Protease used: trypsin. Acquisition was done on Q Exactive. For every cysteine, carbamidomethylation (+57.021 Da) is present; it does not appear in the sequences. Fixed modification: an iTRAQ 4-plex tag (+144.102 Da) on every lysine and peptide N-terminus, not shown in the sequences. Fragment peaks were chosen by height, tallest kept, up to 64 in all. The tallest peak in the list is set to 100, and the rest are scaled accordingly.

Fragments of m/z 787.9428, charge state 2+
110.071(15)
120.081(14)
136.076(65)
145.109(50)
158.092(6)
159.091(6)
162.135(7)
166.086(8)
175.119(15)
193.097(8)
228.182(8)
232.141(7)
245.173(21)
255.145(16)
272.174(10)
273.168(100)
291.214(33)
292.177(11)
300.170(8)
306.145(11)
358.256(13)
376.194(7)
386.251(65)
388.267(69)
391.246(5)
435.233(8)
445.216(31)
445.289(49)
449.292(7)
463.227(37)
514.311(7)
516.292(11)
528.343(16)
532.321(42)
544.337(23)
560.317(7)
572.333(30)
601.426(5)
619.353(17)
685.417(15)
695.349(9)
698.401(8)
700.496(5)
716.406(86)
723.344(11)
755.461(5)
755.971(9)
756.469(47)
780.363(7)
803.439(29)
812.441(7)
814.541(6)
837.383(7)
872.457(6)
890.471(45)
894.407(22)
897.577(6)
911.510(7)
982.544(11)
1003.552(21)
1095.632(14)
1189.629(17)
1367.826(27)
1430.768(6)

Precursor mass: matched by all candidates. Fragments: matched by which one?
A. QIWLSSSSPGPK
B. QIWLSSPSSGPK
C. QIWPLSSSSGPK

Pick B, QIWLSSPSSGPK. Count the b and y ions that match: 12 for A, 14 for B and 10 for C.

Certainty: very strong
Annotation: {"145.109": "whole tag", "159.091": "W immonium", "245.173": "a1", "272.174": "internal IW-CO", "273.168": "b1", "291.214": "y1", "300.170": "internal IW", "358.256": "a2", "386.251": "b2", "388.267": "y2", "445.289": "y3", "514.311": "y4-H2O", "532.321": "y4", "544.337": "a3", "572.333": "b3", "619.353": "y5", "685.417": "b4", "698.401": "y6-H2O", "716.406": "y6", "803.439": "y7", "872.457": "y8-H2O", "890.471": "y8", "1003.552": "y9", "1189.629": "y10"}